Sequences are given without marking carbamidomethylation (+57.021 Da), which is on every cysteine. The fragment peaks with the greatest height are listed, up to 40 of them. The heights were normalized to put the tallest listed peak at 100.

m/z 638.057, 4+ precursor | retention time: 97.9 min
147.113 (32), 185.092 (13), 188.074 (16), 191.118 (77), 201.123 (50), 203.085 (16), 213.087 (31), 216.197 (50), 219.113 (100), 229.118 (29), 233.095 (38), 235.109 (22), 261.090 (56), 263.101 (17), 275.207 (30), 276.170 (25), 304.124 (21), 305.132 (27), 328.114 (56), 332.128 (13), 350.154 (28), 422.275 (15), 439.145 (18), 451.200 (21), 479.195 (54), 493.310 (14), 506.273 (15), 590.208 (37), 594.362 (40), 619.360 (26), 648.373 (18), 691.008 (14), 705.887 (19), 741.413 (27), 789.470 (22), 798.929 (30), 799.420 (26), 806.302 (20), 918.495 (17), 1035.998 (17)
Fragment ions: y1 at 147.113, y2 at 275.207, y3 at 422.275, y4 at 493.310, y5 at 594.362, y11^2+ at 648.373, y12^2+ at 705.887, y13^2+ at 741.413, y14^2+ at 798.929, y18^2+ at 1035.998, y18^3+ at 691.008, b2 at 219.113, b3 at 350.154, b4 at 479.195, b7 at 806.302, a2 at 191.118, a4 at 451.200, int(PD-CO) at 185.092, int(VT) at 201.123, int(AM) at 203.085, int(PD) at 213.087, int(ME-CO) at 233.095, int(DF-CO) at 235.109, int(ME) at 261.090, int(DF) at 263.101, int(FK) at 276.170, int(PDD) at 328.114, int(AME) at 332.128, int(PDDFD) at 590.208
Best match: FAMEPDDFDADALRDFVTAFKK
ID confidence: very strong, 99%
Other possibilities: none
PTMs: none
Formula: C116H169N27O36S
Calculated monoisotopic mass: 2548.1944 Da
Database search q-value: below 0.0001
Protein match: Protein disulfide-isomerase A4 (PDIA4, Q29RV1)
Residues whose order the peaks leave open: F1-A2, P5-D7, A12-V17

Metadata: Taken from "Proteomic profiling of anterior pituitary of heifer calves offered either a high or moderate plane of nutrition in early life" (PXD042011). Organism of origin: Bos taurus. Conditions of this sample: material: anterior pituitary; time: 21 weeks of age. Cleavage enzyme: trypsin. Instrument: Q Exactive HF; fragmentation: HCD.